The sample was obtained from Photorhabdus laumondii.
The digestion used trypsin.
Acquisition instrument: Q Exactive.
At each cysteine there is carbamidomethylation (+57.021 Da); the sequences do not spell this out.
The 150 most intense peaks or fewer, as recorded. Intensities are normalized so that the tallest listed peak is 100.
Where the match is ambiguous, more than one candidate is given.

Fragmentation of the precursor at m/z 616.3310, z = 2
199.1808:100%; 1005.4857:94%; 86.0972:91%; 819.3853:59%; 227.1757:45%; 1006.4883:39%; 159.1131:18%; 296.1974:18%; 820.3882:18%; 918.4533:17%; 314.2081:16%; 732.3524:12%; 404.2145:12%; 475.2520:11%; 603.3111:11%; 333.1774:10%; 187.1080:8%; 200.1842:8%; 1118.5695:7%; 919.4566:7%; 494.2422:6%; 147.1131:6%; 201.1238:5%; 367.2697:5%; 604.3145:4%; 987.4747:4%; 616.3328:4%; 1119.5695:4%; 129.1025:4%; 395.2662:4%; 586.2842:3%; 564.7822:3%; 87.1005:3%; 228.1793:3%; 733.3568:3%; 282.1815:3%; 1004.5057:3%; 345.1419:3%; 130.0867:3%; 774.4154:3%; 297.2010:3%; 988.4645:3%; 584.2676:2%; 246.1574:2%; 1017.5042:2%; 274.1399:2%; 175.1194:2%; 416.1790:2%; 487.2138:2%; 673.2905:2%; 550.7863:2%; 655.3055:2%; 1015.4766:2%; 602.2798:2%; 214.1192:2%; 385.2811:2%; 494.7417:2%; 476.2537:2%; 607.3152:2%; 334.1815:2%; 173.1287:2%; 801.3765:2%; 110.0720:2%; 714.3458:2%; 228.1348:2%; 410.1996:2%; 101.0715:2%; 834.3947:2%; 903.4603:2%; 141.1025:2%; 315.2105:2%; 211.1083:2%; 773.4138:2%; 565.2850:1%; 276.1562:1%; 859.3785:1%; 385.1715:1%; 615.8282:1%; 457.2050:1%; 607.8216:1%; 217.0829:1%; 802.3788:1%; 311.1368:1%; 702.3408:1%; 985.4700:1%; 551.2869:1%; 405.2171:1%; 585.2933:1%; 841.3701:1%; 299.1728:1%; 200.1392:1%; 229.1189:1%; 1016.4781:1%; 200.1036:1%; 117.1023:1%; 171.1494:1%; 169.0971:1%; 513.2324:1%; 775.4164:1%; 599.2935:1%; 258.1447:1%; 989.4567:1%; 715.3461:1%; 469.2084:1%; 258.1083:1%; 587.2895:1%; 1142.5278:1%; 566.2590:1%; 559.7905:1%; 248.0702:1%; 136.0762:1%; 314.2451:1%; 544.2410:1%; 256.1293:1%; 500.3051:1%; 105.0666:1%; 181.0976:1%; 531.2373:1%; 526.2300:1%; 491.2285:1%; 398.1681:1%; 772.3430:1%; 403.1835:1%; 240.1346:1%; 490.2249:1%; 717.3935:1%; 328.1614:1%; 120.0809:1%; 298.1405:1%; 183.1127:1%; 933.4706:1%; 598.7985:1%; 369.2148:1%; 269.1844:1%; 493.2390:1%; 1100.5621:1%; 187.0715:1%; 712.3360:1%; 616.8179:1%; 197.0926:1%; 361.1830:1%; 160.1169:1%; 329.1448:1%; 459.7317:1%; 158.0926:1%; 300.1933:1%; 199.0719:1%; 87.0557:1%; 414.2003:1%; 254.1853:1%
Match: LLSVSEQAAGEK
Estimated probability: 0.99
Monoisotopic mass: 1230.6456 Da
Share of listed intensity explained: 89%
Protein match: RHS repeat protein (GPY51_03415, A0A6L9JGI5)
Position in protein: 131-142
Protein's organism: Photorhabdus laumondii
Neutral mass: 1230.647 Da
Order taken from the database: none
Fragment ions: 86.0972 -> imm. L/I | 87.1005 -> imm. L/I 13C | 101.0715 -> imm. Q | 129.1025 -> y1-H2O | 130.0867 -> y1-NH3 | 147.1131 -> y1 | 159.1131 -> int(SV-CO) | 160.1169 -> int(SV-CO) 13C | 169.0971 -> int(SV-H2O) | 173.1287 -> int(LS-CO) | 183.1127 -> int(LS-H2O) | 187.0715 -> int(GE) | 187.1080 -> int(SV) | 199.0719 -> int(SE-H2O) | 199.1808 -> a2 | 200.1036 -> int(QA) | 200.1842 -> a2 13C | 201.1238 -> int(LS) | 217.0829 -> int(SE) | 227.1757 -> b2 | 228.1793 -> b2 13C | 256.1293 -> int(SVS-H2O) | 258.1083 -> int(EQ) | 258.1447 -> y2-H2O | 274.1399 -> int(SVS) | 276.1562 -> y2 | 282.1815 -> int(LSV-H2O) | 296.1974 -> b3-H2O | 297.2010 -> b3-H2O 13C | 300.1933 -> int(LSV) | 311.1368 -> int(EQA-H2O) | 314.2081 -> b3 | 315.2105 -> b3 13C | 329.1448 -> int(EQA) | 333.1774 -> y3 | 334.1815 -> y3 13C | 345.1419 -> int(SEQ) | 395.2662 -> b4-H2O | 403.1835 -> int(SVSE) | 404.2145 -> y4 | 405.2171 -> y4 13C | 410.1996 -> y8++ | 416.1790 -> int(SEQA) | 459.7317 -> y9++ | 475.2520 -> y5 | 476.2537 -> y5 13C | 494.2422 -> y10-H2O++ | 494.7417 -> y10-H2O++ 13C | 500.3051 -> b5 | 550.7863 -> y11-H2O++ | 551.2869 -> y11-H2O++ 13C | 559.7905 -> y11++ | 586.2842 -> y6-NH3 | 587.2895 -> y6-NH3 13C | 603.3111 -> y6 | 604.3145 -> y6 13C | 616.3328 -> p++ | 714.3458 -> y7-H2O | 715.3461 -> y7-H2O 13C | 732.3524 -> y7 | 733.3568 -> y7 13C | 801.3765 -> y8-H2O | 802.3788 -> y8-H2O 13C | 819.3853 -> y8 | 820.3882 -> y8 13C | 918.4533 -> y9 | 919.4566 -> y9 13C | 987.4747 -> y10-H2O | 988.4645 -> y10-NH3 | 989.4567 -> y10-NH3 13C | 1005.4857 -> y10 | 1006.4883 -> y10 13C | 1100.5621 -> y11-H2O | 1118.5695 -> y11 | 1119.5695 -> y11 13C
Likely co-fragmented peptide: VNNEGIIEDAR/2 at m/z 615.31, with 175.1194 -> y1 | 214.1192 -> b2 | 246.1574 -> y2 | 328.1614 -> b3 | 361.1830 -> y3 | 457.2050 -> b4 | 490.2249 -> y4 | 773.4138 -> y7